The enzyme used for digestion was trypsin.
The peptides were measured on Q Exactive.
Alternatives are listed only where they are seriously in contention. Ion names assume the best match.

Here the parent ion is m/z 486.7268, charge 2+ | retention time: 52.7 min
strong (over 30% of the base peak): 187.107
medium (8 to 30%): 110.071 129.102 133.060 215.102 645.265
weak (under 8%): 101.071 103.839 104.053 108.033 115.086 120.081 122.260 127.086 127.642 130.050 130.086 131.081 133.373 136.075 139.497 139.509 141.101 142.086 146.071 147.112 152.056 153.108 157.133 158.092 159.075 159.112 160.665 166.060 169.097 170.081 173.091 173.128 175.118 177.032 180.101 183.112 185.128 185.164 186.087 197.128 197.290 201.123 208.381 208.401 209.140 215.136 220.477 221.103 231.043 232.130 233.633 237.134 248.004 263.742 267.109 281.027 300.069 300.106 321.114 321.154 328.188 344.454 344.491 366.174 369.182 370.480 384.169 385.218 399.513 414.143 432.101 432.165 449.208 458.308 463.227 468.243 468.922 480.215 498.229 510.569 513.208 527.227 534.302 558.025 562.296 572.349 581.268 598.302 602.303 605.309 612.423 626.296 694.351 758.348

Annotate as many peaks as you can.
{"104.05": "imm. M", "110.07": "imm. H", "133.06": "y1", "187.11": "a2", "209.14": "internal HV-CO", "215.10": "b2", "232.13": "y2", "237.13": "internal HV", "267.11": "internal EH", "328.19": "b3", "366.17": "internal EHV", "369.18": "y3", "414.14": "internal M[+15.9949]EH", "480.22": "y4-H2O", "498.23": "y4", "513.21": "internal M[+15.9949]EHV", "527.23": "internal LM[+15.9949]EH", "581.27": "y5-CH4SO", "645.27": "y5", "694.35": "y6-CH4SO", "758.35": "y6"}

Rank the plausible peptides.
DVLM[+15.9949]EHVN (0.99)

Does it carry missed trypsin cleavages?
None were missed.

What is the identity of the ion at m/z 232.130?
Identity of m/z 232.130: y2 - the last 2 residues (VN), charge 1+.

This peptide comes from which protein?
Glycerol-3-phosphate acyltransferase (plsB, P58130, Escherichia coli), residues 636 to 643.

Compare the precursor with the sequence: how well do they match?
Error in ppm: +0.8 (calculated m/z 486.7264).